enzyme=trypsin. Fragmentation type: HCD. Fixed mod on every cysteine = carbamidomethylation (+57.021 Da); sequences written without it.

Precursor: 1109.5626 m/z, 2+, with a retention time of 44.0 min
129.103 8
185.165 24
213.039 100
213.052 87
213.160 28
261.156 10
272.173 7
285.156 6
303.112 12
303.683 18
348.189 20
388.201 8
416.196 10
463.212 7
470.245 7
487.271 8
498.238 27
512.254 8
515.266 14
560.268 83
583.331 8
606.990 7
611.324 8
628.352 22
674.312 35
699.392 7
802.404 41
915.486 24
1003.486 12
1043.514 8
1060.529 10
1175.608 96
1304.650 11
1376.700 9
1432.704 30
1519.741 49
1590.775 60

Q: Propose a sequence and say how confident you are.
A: VLMGNIASGAEPYIKNPDSNK
Confidence: 0.99

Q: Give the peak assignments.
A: 261.16 = y2+, 348.19 = y3+, 463.21 = y4+, 560.27 = y5+, 674.31 = y6+, 802.40 = y7+, 915.49 = y8+, 1175.61 = y10+, 1304.65 = y11+, 1432.70 = y13+, 1519.74 = y14+, 1590.78 = y15+, 1003.49 = y19++, 213.16 = b2+, 515.27 = b5+, 628.35 = b6+, 699.39 = b7+, 1043.51 = b11+, 129.10 = y1-H2O+, 498.24 = b5-NH3+, 611.32 = b6-NH3+, 185.17 = a2+, 487.27 = a5+, 285.16 = GNI internal, 303.11 = MGN internal, 416.20 = LMGN internal

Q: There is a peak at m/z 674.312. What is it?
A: m/z 674.312 is assigned as y6+, that is, the last 6 residues (NPDSNK), charge 1+.

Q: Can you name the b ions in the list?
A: b2, b5, b6, b7 and b11.

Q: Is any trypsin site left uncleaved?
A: 1 left uncut: after K15.

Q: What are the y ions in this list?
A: y2, y3, y4, y5, y6, y7, y8, y10, y11, y13, y14, y15 and y19.